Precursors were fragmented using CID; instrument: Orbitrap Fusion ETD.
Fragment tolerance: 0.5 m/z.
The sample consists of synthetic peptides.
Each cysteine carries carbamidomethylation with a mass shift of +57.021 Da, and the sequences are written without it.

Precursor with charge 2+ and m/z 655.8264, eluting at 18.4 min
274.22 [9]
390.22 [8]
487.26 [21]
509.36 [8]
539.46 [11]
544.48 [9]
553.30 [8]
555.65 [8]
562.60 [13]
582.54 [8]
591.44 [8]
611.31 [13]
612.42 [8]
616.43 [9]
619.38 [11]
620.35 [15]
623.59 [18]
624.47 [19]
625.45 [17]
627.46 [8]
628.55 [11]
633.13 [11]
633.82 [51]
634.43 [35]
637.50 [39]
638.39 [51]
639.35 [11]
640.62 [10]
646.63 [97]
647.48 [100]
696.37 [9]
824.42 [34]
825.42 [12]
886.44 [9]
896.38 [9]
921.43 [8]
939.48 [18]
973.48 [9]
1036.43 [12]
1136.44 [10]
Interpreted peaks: 696.37 y6 | 824.42 y8 | 939.48 y9 | 487.26 b4 | 886.44 b9 | 973.48 b10 | 1136.44 b11 | 921.43 y9-H2O | 539.46 y10-H2O++ | 646.63 parent-H2O++ | 825.42 y8 isotope
Matches:
* TNRDGAASLSYR	very strong, 99%
Modifications: none
Elemental formula: C53H87N19O20
Calculated mass: 1309.6375 Da
Mass error: +0.6 ppm
Bonds covered: 6 of 11
Order not fixed by the main ion series: T1-R3, G5-A6, A7-L9